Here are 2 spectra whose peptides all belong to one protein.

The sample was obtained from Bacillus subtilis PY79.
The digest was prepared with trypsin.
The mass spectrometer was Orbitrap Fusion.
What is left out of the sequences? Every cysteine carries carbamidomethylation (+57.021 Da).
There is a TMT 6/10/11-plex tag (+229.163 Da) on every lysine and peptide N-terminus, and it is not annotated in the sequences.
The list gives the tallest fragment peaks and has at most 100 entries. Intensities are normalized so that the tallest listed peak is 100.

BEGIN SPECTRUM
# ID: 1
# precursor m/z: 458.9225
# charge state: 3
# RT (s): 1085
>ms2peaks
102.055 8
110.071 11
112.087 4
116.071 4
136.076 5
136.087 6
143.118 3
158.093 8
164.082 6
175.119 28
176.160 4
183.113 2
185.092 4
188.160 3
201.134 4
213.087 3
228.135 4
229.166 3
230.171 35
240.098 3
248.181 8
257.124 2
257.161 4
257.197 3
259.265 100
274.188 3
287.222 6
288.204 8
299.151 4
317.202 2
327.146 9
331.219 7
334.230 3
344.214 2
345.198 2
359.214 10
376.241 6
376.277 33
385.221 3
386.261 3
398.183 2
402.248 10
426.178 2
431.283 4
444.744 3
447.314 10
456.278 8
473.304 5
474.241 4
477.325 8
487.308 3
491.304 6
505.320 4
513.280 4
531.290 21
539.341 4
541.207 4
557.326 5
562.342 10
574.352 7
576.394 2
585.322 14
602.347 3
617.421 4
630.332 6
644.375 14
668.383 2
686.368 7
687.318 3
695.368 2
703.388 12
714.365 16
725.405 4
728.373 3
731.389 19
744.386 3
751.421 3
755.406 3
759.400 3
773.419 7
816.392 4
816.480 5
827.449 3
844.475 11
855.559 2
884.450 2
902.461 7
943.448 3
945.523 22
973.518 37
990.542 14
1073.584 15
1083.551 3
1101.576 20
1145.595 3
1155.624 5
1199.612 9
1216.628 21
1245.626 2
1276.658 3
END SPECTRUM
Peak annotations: 102.055 imm(E); 112.087 imm(R-NH3); 158.093 y1-NH3; 175.119 y1; 230.171 cleaved tag; 257.161 y2-NH3; 274.188 y2; 317.202 b1; 385.221 y3-NH3; 402.248 y3; 456.278 b2-NH3; 473.304 b2; 513.280 y4-H2O; 531.290 y4; 574.352 a3; 585.322 b3-NH3; 602.347 b3; 644.375 y5; 714.365 b4-NH3; 731.389 b4; 755.406 y6-H2O; 773.419 y6; 816.480 a5; 827.449 b5-NH3; 844.475 b5; 884.450 y7-H2O; 902.461 y7; 945.523 a6; 973.518 b6; 1073.584 a7; 1101.576 b7
Leading candidate: SREEIEQVR
P(correct): 99%

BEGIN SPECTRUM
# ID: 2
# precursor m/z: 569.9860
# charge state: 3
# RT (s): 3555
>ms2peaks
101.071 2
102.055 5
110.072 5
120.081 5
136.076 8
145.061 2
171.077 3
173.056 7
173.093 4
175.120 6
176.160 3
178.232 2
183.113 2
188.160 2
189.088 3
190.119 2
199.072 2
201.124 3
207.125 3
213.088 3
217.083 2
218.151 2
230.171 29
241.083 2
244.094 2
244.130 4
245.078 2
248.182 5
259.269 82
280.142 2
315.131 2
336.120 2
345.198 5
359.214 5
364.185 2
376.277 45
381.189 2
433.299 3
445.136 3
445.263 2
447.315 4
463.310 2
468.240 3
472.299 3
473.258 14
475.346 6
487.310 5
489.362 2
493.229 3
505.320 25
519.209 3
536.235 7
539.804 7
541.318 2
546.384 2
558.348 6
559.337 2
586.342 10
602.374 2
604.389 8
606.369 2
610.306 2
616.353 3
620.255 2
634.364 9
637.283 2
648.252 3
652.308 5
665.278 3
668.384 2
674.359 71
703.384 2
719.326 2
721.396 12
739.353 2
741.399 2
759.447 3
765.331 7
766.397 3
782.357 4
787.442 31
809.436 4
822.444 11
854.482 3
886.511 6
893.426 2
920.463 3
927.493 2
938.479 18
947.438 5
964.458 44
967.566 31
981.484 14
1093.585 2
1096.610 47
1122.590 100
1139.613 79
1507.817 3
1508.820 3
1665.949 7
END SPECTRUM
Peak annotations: 102.055 imm(E); 230.171 cleaved tag; 359.214 b1; 376.277 y1; 472.299 b2; 487.310 y2-H2O; 505.320 y2; 541.318 b3-H2O; 559.337 b3; 616.353 y3-H2O; 634.364 y3; 674.359 b4; 703.384 y4-H2O; 721.396 y4; 759.447 a5; 787.442 b5; 822.444 y5; 854.482 precursor 2+; 886.511 b6
Leading candidate: EISDLVTSEEK
P(correct): 99%

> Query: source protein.
Septation ring formation regulator EzrA (ezrA, O34894).

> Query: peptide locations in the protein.
EISDLVTSEEK (125-135), SREEIEQVR (136-144).

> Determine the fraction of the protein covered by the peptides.
20 of 562 residues, which is 4%.